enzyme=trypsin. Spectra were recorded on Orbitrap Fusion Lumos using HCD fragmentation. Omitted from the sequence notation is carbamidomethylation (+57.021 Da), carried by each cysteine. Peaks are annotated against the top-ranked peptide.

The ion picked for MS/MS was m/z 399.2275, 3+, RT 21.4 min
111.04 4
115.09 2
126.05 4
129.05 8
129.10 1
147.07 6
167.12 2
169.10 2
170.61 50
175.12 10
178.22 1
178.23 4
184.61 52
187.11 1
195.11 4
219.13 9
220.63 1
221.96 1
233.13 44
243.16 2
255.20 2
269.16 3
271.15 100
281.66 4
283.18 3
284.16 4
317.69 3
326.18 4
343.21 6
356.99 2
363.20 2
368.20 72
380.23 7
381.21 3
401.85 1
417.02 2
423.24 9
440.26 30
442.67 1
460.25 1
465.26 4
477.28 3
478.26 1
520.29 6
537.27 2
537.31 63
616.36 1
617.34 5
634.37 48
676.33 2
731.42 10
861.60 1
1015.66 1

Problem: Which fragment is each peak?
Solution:
175.12  y1
343.21  y3
440.26  y4
220.63  y4^2
537.31  y5
269.16  y5^2
634.37  y6
317.69  y6^2
731.42  y7
520.29  y11^2
271.15  b3
368.20  b4
184.61  b4^2
465.26  b5
233.13  b5^2
281.66  b6^2
326.18  y3-17
423.24  y4-17
617.34  y6-17
243.16  a3
167.12  internal PP-28
169.10  internal PA
195.11  internal PP
363.20  internal PPPA
460.25  internal PPPPA

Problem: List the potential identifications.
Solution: RGGPPPPPPPAR
Posterior probability: 99%

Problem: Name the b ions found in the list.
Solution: b3, b4, b5 and b6.

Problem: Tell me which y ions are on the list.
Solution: y1, y3, y4, y5, y6, y7 and y11.

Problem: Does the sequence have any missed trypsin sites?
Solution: missed=1; after R1.

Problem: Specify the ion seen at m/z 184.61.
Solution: It is b4^2 at m/z 184.61: the first 4 residues (RGGP), charge 2+.